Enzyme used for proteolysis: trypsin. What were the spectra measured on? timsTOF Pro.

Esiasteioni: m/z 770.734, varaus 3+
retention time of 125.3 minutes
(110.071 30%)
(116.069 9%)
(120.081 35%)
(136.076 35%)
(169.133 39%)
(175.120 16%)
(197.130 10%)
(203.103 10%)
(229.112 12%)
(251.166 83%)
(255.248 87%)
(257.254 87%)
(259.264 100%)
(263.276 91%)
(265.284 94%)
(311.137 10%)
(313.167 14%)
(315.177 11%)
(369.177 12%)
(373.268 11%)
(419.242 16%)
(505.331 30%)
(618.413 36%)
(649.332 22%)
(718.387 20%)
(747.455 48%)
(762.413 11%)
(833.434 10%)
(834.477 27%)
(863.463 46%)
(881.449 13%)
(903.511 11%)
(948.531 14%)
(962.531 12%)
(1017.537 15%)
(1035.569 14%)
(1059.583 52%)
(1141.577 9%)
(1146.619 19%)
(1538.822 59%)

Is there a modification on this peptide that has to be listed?
Yes: a TMTpro tag on the N-terminus.

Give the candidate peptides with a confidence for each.
(+304.21)-TVLESNSESPVTITEPFR (high, 90%)

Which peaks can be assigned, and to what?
{"1059.583": "y9", "747.455": "b4", "863.463": "y7", "618.413": "b3", "120.081": "imm(F)", "505.331": "b2", "834.477": "b5", "649.332": "y5", "1146.619": "y10", "419.242": "y3", "175.120": "y1", "1035.569": "b7", "948.531": "b6", "962.531": "y8", "762.413": "y6"}

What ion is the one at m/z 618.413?
You are looking at b3 at m/z 618.413, which corresponds to the first 3 residues (TVL), charge 1+.

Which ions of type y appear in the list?
y1, y3, y5, y6, y7, y8, y9 and y10.

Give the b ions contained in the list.
b2, b3, b4, b5, b6 and b7.